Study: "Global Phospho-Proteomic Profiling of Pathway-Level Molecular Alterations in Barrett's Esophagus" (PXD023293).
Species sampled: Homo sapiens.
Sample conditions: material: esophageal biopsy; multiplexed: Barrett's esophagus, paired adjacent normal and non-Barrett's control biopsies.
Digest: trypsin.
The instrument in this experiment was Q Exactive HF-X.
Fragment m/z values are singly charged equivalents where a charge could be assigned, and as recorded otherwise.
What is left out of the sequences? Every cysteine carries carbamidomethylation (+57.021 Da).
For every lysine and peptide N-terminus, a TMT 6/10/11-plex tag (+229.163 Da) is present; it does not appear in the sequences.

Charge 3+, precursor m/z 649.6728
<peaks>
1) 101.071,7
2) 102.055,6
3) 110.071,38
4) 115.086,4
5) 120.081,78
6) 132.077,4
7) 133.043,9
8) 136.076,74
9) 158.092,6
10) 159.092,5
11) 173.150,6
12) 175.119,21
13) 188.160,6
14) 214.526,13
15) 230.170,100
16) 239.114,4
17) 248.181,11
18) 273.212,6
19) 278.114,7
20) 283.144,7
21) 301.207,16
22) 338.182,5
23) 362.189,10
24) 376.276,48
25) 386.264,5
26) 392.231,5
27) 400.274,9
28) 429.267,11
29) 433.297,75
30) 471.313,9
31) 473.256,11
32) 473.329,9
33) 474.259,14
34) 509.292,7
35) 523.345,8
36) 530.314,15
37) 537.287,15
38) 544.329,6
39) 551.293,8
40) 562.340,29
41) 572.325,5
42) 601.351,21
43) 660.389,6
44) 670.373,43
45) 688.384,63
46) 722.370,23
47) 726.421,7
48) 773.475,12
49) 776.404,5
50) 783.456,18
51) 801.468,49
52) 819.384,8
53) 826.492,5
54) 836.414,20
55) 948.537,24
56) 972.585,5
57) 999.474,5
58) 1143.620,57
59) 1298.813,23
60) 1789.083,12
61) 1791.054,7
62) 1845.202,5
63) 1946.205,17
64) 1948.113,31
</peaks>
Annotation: {"y1 +K": 376.276, "y2 +G": 433.297, "y3 +E": 562.340, "y4 +C": 722.370, "y5 +N": 836.414, "y6 +Y": 999.474, "b1 +A": 301.207, "b2 +Q": 429.267, "b3 +T": 530.314, "b4 +A": 601.351, "b5 +S": 688.384, "b6 +L": 801.468, "b7 +F": 948.537, "y3-H2O": 544.329, "y5-NH3": 819.384, "b5-H2O": 670.373, "b6-H2O": 783.456, "a1": 273.212, "a5": 660.389, "a6": 773.475, "internal YN": 278.114, "imm(Q)": 101.071, "imm(E)": 102.055, "imm(F)": 120.081, "imm(C(cam))": 133.043, "imm(Y)": 136.076, "cleaved tag": 230.170}
Possible sequences:
1. AQTASLFYNCEGK | firm, 99%
Molecular formula: C80[13C]8H137N19[15N]2O26S
Monoisotopic mass: 1945.9973 Da
Matched intensity: 65%
Cleavages seen: 12 of 12
Stretches of unproven order: none